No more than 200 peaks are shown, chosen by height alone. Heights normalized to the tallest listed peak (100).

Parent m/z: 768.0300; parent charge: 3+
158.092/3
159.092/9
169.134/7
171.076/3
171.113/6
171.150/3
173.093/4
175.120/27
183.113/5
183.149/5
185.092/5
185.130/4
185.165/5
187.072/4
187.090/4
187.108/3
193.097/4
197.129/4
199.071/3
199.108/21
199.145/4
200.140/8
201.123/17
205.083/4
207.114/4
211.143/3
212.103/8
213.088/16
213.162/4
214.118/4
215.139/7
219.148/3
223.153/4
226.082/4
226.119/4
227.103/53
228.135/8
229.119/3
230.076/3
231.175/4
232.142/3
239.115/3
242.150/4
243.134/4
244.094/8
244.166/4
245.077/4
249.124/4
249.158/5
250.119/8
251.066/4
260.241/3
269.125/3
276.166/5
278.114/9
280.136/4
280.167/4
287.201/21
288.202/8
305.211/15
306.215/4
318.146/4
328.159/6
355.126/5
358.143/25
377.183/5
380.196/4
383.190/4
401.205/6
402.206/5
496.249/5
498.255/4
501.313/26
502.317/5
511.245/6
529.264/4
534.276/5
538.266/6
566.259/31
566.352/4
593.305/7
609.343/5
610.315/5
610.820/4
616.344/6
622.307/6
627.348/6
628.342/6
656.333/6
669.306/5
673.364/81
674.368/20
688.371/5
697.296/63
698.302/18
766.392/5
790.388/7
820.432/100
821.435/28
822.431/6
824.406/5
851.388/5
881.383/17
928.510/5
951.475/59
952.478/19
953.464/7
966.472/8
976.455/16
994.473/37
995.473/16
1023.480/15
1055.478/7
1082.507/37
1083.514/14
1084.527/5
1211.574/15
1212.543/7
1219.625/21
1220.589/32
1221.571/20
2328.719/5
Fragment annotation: 175.120 -> y1; 501.313 -> y4; 616.344 -> y5; 673.364 -> y6; 820.432 -> y7; 951.475 -> y8; 1082.507 -> y9; 187.072 -> b2; 566.259 -> b5; 697.296 -> b6; 881.383 -> b8; 994.473 -> b9; 158.092 -> y1-NH3; 656.333 -> y6-NH3; 976.455 -> b9-H2O; 1055.478 -> b19-H2O^2; 538.266 -> a5; 669.306 -> a6; 966.472 -> a9; 183.113 -> int(SL-H2O); 183.149 -> int(LP-CO); 185.092 -> int(PS); 185.165 -> int(VL-CO); 199.108 -> int(PE-CO); 201.123 -> int(SL); 211.143 -> int(LP); 213.162 -> int(VL); 214.118 -> int(NV); 215.139 -> int(EL-CO); 227.103 -> int(PE); 230.076 -> int(DN); 243.134 -> int(EL); 245.077 -> int(DE); 358.143 -> int(PEM); 380.196 -> int(ELH); 502.317 -> y4 iso1; 674.368 -> y6 iso1; 698.302 -> b6 iso1; 821.435 -> y7 iso1; 952.478 -> y8 iso1; 995.473 -> b9 iso1; 1083.514 -> y9 iso1
First choice: ADELHMPSLPEMMFGDNVLR, probability 0.99
Formula: C99H156N26O31S3
Error: +3.9 ppm
Explained intensity: 62%
Source protein: TIP41-like protein (TIPRL, O75663)
Location: 37-56
Precursor neutral mass: 2301.068 Da
Residues whose order the peaks leave open: A1-D2, E3-H5, P7-S8, P10-E11, N17-L19

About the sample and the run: The sample is from Homo sapiens. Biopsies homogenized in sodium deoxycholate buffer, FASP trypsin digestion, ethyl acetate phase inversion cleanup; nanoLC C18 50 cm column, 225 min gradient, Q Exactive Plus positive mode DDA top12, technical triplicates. Sample details: material: colon mucosa biopsy (sigmoid); clinical group: ulcerative colitis (non-inflamed tissue); method: nanoLC C18, Q Exactive Plus, positive DDA, label-free. Which fragmentation method? HCD.